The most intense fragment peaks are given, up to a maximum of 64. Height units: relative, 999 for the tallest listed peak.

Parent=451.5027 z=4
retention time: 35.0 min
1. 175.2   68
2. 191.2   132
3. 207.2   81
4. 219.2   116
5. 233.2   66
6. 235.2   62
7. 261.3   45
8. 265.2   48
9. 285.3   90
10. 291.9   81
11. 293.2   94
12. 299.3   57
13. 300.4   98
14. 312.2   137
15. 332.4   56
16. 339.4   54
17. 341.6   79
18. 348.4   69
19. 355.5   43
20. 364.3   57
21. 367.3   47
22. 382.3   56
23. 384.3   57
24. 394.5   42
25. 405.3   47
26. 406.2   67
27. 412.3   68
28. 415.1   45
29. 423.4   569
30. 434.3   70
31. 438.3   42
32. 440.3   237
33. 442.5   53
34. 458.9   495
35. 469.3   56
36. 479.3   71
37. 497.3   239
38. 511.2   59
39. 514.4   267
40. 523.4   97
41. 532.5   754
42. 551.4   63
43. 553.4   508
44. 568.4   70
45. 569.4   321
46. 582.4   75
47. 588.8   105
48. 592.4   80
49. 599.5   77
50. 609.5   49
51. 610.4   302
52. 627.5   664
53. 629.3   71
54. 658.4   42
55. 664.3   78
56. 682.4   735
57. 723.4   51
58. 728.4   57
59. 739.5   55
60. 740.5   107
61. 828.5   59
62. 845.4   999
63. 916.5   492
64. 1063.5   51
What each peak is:
mz,ion
175.2,y1
312.2,y2
440.3,y3
553.4,y4
682.4,y5
845.4,y6
423.4,y6 2+
916.5,y7
458.9,y7 2+
1063.5,y8
532.5,y8 2+
588.8,y9 2+
514.4,b5
627.5,b6
740.5,b7
828.5,y6-NH3
523.4,y8-H2O 2+
382.3,b4-H2O
497.3,b5-NH3
609.5,b6-H2O
610.4,b6-NH3
599.5,a6
Sequence: SKLANLLFAYELQHR
ID confidence: 99%
Other contenders: n/a
Mods: none; Backbone bonds with an ion: 10 of 14; Measured neutral mass: 1801.982 Da; Order not fixed by the main ion series: S1-N5

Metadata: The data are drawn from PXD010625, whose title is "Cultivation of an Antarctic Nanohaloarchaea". Sample details: run type: fraction series; organism: Candidatus Nanohaloarchaeum antarcticus with Halorubrum lacusprofundi (enrichment co-culture); material: cells (whole cell protein extract); extract: SDS-PAGE gel slice, in-gel trypsin digest; fraction: gel slice below 52 kDa. Proteins were cut into peptides with trypsin. Spectrometer: Orbitrap Fusion Lumos. MS2 resolution: low (0.5 m/z tolerance).